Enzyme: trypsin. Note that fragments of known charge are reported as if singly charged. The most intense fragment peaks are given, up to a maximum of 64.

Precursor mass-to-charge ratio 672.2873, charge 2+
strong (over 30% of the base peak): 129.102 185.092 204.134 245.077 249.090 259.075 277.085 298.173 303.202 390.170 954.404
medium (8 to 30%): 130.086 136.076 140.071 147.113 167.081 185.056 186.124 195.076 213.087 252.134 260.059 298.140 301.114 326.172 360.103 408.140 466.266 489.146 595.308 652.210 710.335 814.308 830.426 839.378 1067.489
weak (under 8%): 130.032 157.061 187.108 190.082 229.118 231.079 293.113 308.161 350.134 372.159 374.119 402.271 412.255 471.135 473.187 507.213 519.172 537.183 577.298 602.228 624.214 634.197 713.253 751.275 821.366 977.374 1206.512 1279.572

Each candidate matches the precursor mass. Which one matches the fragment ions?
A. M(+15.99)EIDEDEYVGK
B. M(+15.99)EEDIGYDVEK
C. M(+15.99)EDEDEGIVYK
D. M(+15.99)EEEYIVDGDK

A = M(+15.99)EIDEDEYVGK.

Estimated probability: 0.99
Fragment ions: [(129.10, "y1-H2O"), (130.09, "y1-NH3"), (136.08, "Y immonium"), (147.11, "y1"), (186.12, "y2-H2O"), (187.11, "y2-NH3"), (204.13, "y2"), (213.09, "b2-CH4SO"), (229.12, "ID internal"), (245.08, "DE internal"), (249.09, "a2"), (259.08, "b2-H2O"), (277.09, "b2"), (293.11, "EY internal"), (303.20, "y3"), (326.17, "b3-CH4SO"), (360.10, "DED internal"), (372.16, "b3-H2O"), (374.12, "EDE internal"), (390.17, "b3"), (408.14, "DEY internal"), (466.27, "y4"), (473.19, "IDED internal"), (489.15, "DEDE internal"), (537.18, "EDEY internal"), (577.30, "y5-H2O"), (595.31, "y5"), (710.34, "y6"), (814.31, "b7-CH4SO"), (821.37, "y7-H2O"), (839.38, "y7"), (954.40, "y8"), (977.37, "b8-CH4SO"), (1067.49, "y9")]